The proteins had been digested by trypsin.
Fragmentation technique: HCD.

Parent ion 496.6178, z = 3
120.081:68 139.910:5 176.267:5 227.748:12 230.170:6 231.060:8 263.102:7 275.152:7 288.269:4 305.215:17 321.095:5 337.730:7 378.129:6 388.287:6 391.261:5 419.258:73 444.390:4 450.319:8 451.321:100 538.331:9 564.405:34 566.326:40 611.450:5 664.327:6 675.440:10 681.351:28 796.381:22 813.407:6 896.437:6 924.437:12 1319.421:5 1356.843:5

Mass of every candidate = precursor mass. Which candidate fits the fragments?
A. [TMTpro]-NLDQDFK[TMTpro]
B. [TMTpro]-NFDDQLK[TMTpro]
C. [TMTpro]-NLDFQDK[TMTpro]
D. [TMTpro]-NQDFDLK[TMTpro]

Answer B: [TMTpro]-NFDDQLK[TMTpro]. b and y ions that find a matching peak: 2 for A, 7 for B, 2 for C and 4 for D.

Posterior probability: 0.99
Matched peaks:
mz,ion
120.08,imm. F
231.06,internal DD
263.10,internal FD
305.22,tag ion
378.13,internal FDD
391.26,a1
419.26,b1
451.32,y1
538.33,a2
564.41,y2
566.33,b2
664.33,b3-NH3
675.44,y3-NH3
681.35,b3
796.38,b4
924.44,b5